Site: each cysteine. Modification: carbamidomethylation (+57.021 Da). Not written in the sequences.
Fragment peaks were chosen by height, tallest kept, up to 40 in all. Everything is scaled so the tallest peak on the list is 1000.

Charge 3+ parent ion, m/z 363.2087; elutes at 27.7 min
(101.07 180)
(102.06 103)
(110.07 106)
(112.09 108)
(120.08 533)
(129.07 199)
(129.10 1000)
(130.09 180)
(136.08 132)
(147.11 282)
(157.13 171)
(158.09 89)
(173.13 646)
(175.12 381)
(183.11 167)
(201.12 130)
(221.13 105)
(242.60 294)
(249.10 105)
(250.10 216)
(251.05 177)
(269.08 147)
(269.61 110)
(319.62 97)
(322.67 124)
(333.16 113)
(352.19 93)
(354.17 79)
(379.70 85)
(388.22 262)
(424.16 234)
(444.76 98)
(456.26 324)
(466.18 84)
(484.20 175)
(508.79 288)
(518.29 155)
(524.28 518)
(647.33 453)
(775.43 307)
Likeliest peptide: AGAIKEELTR - secure
Modifications: none; Formula: C46H82N14O16; Precursor error: +0.9 ppm; Bond coverage: 7 of 9; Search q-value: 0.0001; Neutral mass: 1086.604 Da
Fragment ions:
101.07	a2
102.06	E immonium
112.09	R-NH3 immonium
129.07	b2
158.09	y1-NH3
175.12	y1
379.70	y6-NH3++
388.22	y6++
444.76	y7++
508.79	y9++
518.29	y4
647.33	y5
775.43	y6

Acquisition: Species of origin: Marchantia polymorpha. Experimental condition: run type: fraction series; material: thallus with rhizoids; pooled conditions: Tak-1, Tak-2, Mpfer-1, Mpmri-1; extract: strong cation exchange fractionation; fraction: SCX fraction 8. Proteolysis: trypsin. Fragment spectra were generated by HCD and measured on Q Exactive Plus.